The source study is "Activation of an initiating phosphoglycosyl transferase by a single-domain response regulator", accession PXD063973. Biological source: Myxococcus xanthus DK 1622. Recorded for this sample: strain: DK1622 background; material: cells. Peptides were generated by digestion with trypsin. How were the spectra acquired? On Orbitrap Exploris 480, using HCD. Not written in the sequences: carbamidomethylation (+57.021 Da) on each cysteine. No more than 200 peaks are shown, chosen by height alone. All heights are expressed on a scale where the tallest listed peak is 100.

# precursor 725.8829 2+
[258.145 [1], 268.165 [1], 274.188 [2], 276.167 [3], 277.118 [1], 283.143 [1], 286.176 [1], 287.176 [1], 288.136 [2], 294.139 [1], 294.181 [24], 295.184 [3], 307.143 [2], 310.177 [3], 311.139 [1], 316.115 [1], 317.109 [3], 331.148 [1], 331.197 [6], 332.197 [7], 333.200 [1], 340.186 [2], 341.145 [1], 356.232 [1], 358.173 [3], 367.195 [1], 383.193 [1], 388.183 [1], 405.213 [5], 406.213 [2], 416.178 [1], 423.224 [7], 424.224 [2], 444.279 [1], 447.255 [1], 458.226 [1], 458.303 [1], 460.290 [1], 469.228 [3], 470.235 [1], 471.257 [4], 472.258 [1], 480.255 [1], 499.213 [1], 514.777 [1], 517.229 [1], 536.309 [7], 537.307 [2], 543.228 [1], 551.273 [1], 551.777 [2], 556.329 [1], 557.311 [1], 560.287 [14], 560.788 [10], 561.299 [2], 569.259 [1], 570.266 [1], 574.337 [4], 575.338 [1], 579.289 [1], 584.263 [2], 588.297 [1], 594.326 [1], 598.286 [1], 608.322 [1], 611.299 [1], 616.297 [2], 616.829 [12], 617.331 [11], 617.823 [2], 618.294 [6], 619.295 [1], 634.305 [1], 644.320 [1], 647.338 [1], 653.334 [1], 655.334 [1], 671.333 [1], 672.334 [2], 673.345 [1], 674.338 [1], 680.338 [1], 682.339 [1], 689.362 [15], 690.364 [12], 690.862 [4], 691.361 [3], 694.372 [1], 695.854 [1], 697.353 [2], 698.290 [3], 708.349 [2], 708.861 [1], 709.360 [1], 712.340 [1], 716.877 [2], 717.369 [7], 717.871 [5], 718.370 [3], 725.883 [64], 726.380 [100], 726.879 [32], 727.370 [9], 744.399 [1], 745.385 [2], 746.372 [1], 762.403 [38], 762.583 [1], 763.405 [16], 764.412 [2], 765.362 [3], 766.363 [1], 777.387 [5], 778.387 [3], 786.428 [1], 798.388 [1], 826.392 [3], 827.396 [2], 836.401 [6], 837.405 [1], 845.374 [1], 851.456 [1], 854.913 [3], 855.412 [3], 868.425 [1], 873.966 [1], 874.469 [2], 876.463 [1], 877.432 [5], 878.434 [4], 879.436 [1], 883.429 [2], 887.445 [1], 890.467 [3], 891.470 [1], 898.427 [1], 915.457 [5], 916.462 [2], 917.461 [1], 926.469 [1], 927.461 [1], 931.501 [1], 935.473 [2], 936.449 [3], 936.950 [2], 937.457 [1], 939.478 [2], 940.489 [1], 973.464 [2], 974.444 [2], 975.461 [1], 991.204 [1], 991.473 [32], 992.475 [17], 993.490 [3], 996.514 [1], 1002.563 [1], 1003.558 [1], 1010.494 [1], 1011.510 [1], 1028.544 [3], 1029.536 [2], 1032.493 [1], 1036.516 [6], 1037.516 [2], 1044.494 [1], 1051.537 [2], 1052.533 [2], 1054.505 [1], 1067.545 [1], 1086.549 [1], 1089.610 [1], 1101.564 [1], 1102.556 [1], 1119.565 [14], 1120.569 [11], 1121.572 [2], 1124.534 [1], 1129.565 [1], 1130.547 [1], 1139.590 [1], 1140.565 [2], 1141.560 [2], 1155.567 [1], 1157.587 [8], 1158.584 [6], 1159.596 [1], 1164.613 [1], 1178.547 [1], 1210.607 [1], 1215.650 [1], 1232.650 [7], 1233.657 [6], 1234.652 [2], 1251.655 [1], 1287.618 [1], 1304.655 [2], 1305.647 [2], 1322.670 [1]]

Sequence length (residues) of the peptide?
12 residues in total.

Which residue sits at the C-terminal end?
K (lysine).

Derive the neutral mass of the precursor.
Taking the proton mass 1.00728 off the m/z and then multiplying by 2 gives 1449.751 Da.

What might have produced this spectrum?
AFLKNDPELEFK
How sure: 0.99

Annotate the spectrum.
internal EF (277.12) | y(2) (294.18) | y(2) isotope (295.18) | b(3) (332.20) | b(3) isotope (333.20) | internal PEL (340.19) | internal LKN (356.23) | internal KND (358.17) | y(3)-18 (405.21) | y(3)-18 isotope (406.21) | y(3) (423.22) | y(3) isotope (424.22) | b(8)^2+ (458.23) | b(4) (460.29) | internal PELE (469.23) | internal PELE isotope (470.24) | internal LKND (471.26) | internal LKND isotope (472.26) | b(9)^2+ (514.78) | y(4) (536.31) | y(9)-17^2+ (551.78) | b(5)-18 (556.33) | b(5)-17 (557.31) | y(9)^2+ (560.29) | y(9)^2+ isotope (560.79) | b(5) (574.34) | b(5) isotope (575.34) | b(10)^2+ (579.29) | y(10)-17^2+ (608.32) | internal PELEF (616.30) | y(10)^2+ (616.83) | y(10)^2+ isotope (617.33) | b(11)-17^2+ (644.32) | y(5)-18 (647.34) | b(6)-17 (672.33) | b(6) (689.36) | b(6) isotope (690.36) | p-18^2+ (716.88) | p-17^2+ (717.37) | p-17^2+ isotope (717.87) | p-17^2+ 2nd isotope (718.37) | p^2+ (725.88) | p^2+ isotope (726.38) | p^2+ 2nd isotope (726.88) | y(6)-18 (744.40) | y(6)-17 (745.39) | y(6) (762.40) | y(6) isotope (763.41) | y(6) 2nd isotope (764.41) | y(7) (877.43) | y(7) isotope (878.43) | y(7) 2nd isotope (879.44) | b(8)-17 (898.43) | b(8) (915.46) | b(8) isotope (916.46) | b(8) 2nd isotope (917.46) | y(8)-18 (973.46) | y(8)-17 (974.44) | y(8) (991.47) | y(8) isotope (992.48) | b(9)-17 (1011.51) | b(9) (1028.54) | y(9)-18 (1101.56) | y(9) (1119.57) | y(9) isotope (1120.57) | y(9) 2nd isotope (1121.57) | b(10)-17 (1140.57) | b(10)-17 isotope (1141.56) | b(10) (1157.59) | b(10) isotope (1158.58) | b(10) 2nd isotope (1159.60) | y(10) (1232.65) | y(10) isotope (1233.66) | y(10) 2nd isotope (1234.65) | b(11)-17 (1287.62) | b(11) (1304.66) | b(11) isotope (1305.65)